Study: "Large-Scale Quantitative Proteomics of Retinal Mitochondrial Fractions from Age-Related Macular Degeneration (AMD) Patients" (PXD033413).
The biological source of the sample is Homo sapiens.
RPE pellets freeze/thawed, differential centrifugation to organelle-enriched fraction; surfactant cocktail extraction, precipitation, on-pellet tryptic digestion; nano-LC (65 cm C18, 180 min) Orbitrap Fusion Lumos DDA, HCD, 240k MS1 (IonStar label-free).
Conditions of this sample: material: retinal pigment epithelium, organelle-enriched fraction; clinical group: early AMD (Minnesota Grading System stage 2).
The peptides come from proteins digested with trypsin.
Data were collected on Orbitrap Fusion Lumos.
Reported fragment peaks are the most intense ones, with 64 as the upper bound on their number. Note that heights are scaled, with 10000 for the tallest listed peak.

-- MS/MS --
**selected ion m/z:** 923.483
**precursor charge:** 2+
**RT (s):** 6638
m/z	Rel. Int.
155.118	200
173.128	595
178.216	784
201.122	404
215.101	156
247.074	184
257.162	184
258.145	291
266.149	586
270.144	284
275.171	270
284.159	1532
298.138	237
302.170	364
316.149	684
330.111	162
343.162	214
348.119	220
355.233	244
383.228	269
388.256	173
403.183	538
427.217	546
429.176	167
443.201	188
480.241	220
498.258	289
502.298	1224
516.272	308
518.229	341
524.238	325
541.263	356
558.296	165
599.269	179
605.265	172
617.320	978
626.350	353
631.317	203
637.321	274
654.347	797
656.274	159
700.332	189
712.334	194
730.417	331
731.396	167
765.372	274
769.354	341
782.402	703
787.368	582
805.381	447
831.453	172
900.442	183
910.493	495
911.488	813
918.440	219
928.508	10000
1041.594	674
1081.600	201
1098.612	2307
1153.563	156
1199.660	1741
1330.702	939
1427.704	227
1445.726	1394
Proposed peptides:
#1 LSTVDMTGIPTLDNLQK | 0.99
Calculated mass: 1844.9554 Da | Explained intensity: 82% | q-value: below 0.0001 | Protein: Phosphatidylglycerophosphatase and protein-tyrosine phosphatase 1 (PTPMT1, Q8WUK0) | Location: 97-113 | Protein's organism: Homo sapiens | Measured neutral mass: 1844.951 Da | Order taken from the database: L1-S2, Q16-K17
Matched peaks: 275.17 [y2], 388.26 [y3], 502.30 [y4], 617.32 [y5], 730.42 [y6], 831.45 [y7], 928.51 [y8], 1041.59 [y9], 1098.61 [y10], 1199.66 [y11], 1330.70 [y12], 1445.73 [y13], 201.12 [b2], 302.17 [b3], 516.27 [b5], 805.38 [b8], 257.16 [y2-H2O], 258.15 [y2-NH3], 910.49 [y8-H2O], 911.49 [y8-NH3], 1081.60 [y10-NH3], 1427.70 [y13-H2O], 284.16 [b3-H2O], 383.23 [b4-H2O], 498.26 [b5-H2O], 787.37 [b8-H2O], 900.44 [b9-H2O], 173.13 [a2], 215.10 [int(VD)], 247.07 [int(DM)], 298.14 [int(TVD-H2O)], 316.15 [int(TVD)], 330.11 [int(DMT-H2O)], 343.16 [int(LDN)], 348.12 [int(DMT)], 403.18 [int(STVD)], 427.22 [int(PTLD)], 541.26 [int(PTLDN)], 654.35 [int(PTLDNL)]